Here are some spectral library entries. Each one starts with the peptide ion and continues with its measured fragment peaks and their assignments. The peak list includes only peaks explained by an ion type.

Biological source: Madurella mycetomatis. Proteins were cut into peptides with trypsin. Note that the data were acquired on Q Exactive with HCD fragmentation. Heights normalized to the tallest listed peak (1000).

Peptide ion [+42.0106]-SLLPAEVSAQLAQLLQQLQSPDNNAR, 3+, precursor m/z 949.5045
mass:141.1022 abundance:108 ion:internal PA-28
mass:169.0970 abundance:246 ion:internal PA
mass:175.1187 abundance:110 ion:y1
mass:200.1024 abundance:96 ion:internal AQ
mass:225.1230 abundance:1000 ion:b2-18
mass:242.1486 abundance:134 ion:internal QL
mass:243.1333 abundance:530 ion:b2
mass:246.1555 abundance:71 ion:y2
mass:257.1234 abundance:55 ion:internal QQ
mass:287.1340 abundance:93 ion:internal SAQ
mass:298.1395 abundance:753 ion:internal PAE
mass:313.1867 abundance:162 ion:internal AQL
mass:328.2227 abundance:68 ion:a3
mass:356.2176 abundance:164 ion:b3
mass:360.1975 abundance:72 ion:y3
mass:370.2090 abundance:100 ion:internal LQQ
mass:397.2083 abundance:367 ion:internal PAEV
mass:400.2185 abundance:72 ion:internal SAQL
mass:474.2416 abundance:658 ion:y4
mass:483.2925 abundance:58 ion:internal QLLQ
mass:484.2386 abundance:143 ion:internal PAEVS
mass:555.2778 abundance:79 ion:internal PAEVSA
mass:589.2700 abundance:52 ion:y5
mass:669.2948 abundance:98 ion:y6-17
mass:686.3204 abundance:778 ion:y6
mass:752.4136 abundance:55 ion:b7
mass:756.3273 abundance:74 ion:y7-17
mass:773.3524 abundance:833 ion:y7
mass:883.3998 abundance:107 ion:y8-18
mass:884.3782 abundance:199 ion:y8-17
mass:901.4108 abundance:484 ion:y8
mass:1014.4958 abundance:371 ion:y9
mass:1125.5164 abundance:113 ion:y10-17
mass:1142.5515 abundance:318 ion:y10
mass:1252.6057 abundance:64 ion:y11-18
mass:1253.5857 abundance:160 ion:y11-17
mass:1270.6161 abundance:281 ion:y11
mass:1383.7003 abundance:322 ion:y12
mass:1496.7695 abundance:173 ion:y13
mass:1607.8251 abundance:67 ion:y14-17
mass:1624.8333 abundance:150 ion:y14
mass:1695.8759 abundance:260 ion:y15
mass:1808.9543 abundance:107 ion:y16
Chance of being right: 99%

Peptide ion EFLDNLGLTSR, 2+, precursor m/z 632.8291
mass:143.1171 abundance:43 ion:internal LG-28
mass:158.0921 abundance:59 ion:y1-17
mass:171.1126 abundance:96 ion:internal LG
mass:175.1187 abundance:272 ion:y1
mass:197.1279 abundance:96 ion:internal LT-18
mass:201.1233 abundance:116 ion:internal LD-28
mass:215.1384 abundance:117 ion:internal LT
mass:228.1339 abundance:48 ion:internal NL
mass:229.1181 abundance:138 ion:internal LD
mass:230.0778 abundance:65 ion:internal DN
mass:245.1235 abundance:124 ion:y2-17
mass:249.1230 abundance:801 ion:a2
mass:259.1069 abundance:135 ion:b2-18
mass:277.1179 abundance:180 ion:b2
mass:343.1628 abundance:128 ion:internal LDN
mass:346.1712 abundance:145 ion:y3-17
mass:363.1984 abundance:185 ion:y3
mass:372.1928 abundance:82 ion:b3-18
mass:400.1848 abundance:52 ion:internal DNLG
mass:476.2814 abundance:147 ion:y4
mass:487.2167 abundance:69 ion:b4-18
mass:515.2910 abundance:53 ion:y5-18
mass:533.3036 abundance:1000 ion:y5
mass:646.3908 abundance:234 ion:y6
mass:714.3443 abundance:62 ion:b6-18
mass:760.4271 abundance:564 ion:y7
mass:858.4360 abundance:184 ion:y8-17
mass:875.4592 abundance:567 ion:y8
mass:988.5427 abundance:355 ion:y9
Chance of being right: 99%